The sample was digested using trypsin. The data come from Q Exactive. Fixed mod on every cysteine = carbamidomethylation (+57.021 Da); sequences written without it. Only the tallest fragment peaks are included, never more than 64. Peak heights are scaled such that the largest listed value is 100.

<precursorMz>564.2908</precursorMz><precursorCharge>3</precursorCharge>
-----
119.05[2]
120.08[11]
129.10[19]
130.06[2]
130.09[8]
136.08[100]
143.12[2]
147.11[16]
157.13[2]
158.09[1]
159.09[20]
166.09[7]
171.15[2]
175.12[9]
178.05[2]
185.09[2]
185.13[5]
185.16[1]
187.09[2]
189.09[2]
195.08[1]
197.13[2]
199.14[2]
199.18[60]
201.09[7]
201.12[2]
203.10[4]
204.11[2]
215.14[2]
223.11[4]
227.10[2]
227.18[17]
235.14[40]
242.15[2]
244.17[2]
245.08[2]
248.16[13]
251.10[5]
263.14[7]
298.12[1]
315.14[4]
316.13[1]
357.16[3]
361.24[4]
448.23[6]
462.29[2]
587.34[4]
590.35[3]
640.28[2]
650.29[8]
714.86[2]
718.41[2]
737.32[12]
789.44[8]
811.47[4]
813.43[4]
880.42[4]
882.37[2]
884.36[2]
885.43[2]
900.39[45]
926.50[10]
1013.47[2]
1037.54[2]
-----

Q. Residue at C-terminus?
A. Lysine, symbol K.

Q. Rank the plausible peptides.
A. VYSTWQHAQQTLTK 0.99

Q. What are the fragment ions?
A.
| m/z | ion |
|---|---|
| 129.10 | y1-H2O |
| 130.09 | y1-NH3 |
| 136.08 | imm(Y) |
| 147.11 | y1 |
| 159.09 | imm(W) |
| 189.09 | ST internal |
| 197.13 | TL-H2O internal |
| 215.14 | TL internal |
| 223.11 | YS-CO internal |
| 235.14 | a2 |
| 248.16 | y2 |
| 251.10 | YS internal |
| 263.14 | b2 |
| 315.14 | WQ internal |
| 361.24 | y3 |
| 462.29 | y4 |
| 590.35 | y5 |
| 714.86 | y12 2+ |
| 718.41 | y6 |
| 789.44 | y7 |
| 926.50 | y8 |
| 1037.54 | y9-NH3 |

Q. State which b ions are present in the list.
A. b2.